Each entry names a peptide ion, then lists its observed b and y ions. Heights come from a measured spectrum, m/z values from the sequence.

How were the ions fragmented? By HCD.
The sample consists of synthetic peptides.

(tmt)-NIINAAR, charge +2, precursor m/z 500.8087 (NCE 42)
175.119: 100 <y1>
457.297: 79 <b2>
344.213: 58 <b1>
684.424: 37 <b4>
570.381: 28 <b3>
755.461: 13 <b5>
544.320: 11 <y5>
431.236: 10 <y4>
657.404: 9 <y6>
246.156: 8 <y2>
317.193: 8 <y3>

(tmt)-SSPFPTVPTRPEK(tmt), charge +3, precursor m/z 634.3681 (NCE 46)
404.234: 100 <b2>
648.355: 100 <b4>
602.371: 96 <y3>
317.202: 58 <b1>
376.276: 35 <y1>
1253.741: 24 <y9>
956.573: 22 <y6>
627.374: 21 <y9^2>
846.456: 20 <b6>
505.318: 14 <y2>
478.790: 10 <y6^2>
749.435: 8 <y11^2>
501.287: 7 <b3>
700.909: 6 <y10^2>
1156.689: 6 <y8>
301.689: 5 <y3^2>
945.524: 5 <b7>
1055.641: 5 <y7>
1400.810: 5 <y10>
528.324: 3 <y7^2>
745.408: 3 <b5>
578.848: 2 <y8^2>
650.367: 2 <b10^2>
758.472: 2 <y4>
763.414: 2 <b12^2>
859.520: 2 <y5>
1497.863: 2 <y11>
379.740: 1 <y4^2>
792.951: 1 <y12^2>

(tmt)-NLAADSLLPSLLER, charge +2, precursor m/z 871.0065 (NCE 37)
344.213: 100 <b1>
175.119: 68 <y1>
714.414: 68 <y6>
1027.615: 62 <y9>
457.297: 56 <b2>
528.334: 44 <b3>
914.514: 25 <b7>
801.430: 24 <b6>
599.371: 16 <b4>
1284.716: 16 <y12>
1213.679: 12 <y11>
827.499: 8 <y7>
1142.642: 8 <y10>
1397.800: 8 <y13>
304.162: 7 <y2>
417.246: 7 <y3>
530.330: 5 <y4>
514.311: 4 <y9^2>
617.362: 4 <y5>
940.583: 4 <y8>
1566.894: 3 <b13>
1211.683: 1 <b10>

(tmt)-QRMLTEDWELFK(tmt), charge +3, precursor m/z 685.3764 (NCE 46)
552.289: 100 <b7^2>
376.276: 93 <y1>
120.081: 81 <Imm-F>
523.344: 62 <y2>
1103.572: 41 <b7>
636.428: 32 <y3>
257.669: 20 <b2^2>
358.229: 20 <b1>
494.776: 16 <b6^2>
765.471: 11 <y4>
430.255: 10 <b5^2>
645.329: 9 <b8^2>
988.545: 8 <b6>
323.189: 7 <b3^2>
709.850: 7 <b9^2>
514.330: 6 <b2>
951.550: 6 <y5>
1418.694: 4 <b9>
859.502: 3 <b5>
379.731: 2 <b4^2>
1289.651: 2 <b8>

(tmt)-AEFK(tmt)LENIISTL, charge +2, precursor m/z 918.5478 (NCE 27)
758.961: 100 <b9^2>
802.477: 48 <b10^2>
702.419: 47 <b8^2>
853.000: 32 <b11^2>
645.877: 11 <b7^2>
588.855: 8 <b6^2>
430.250: 3 <b2>
301.207: 2 <b1>
934.576: 2 <b4>
1176.703: 2 <b6>
1403.830: 2 <b8>
1406.846: 2 <y10>
233.150: 1 <y2>
320.182: 1 <y3>
433.266: 1 <y4>
577.318: 1 <b3>
1516.914: 1 <b9>

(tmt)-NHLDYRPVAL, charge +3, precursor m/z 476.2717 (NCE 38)
481.272: 100 <b2>
344.213: 94 <b1>
718.425: 36 <y6>
241.140: 33 <b2^2>
833.452: 33 <y7>
132.102: 30 <y1>
355.195: 26 <b4^2>
709.383: 20 <b4>
203.139: 11 <y2>
514.777: 11 <b6^2>
612.838: 11 <b8^2>
399.260: 9 <y4>
563.304: 5 <b7^2>
946.536: 5 <y8>
297.682: 4 <b3^2>
555.361: 4 <y5>
648.357: 4 <b9^2>
436.727: 3 <b5^2>
594.356: 3 <b3>
542.301: 2 <y9^2>
872.446: 2 <b5>
417.229: 1 <y7^2>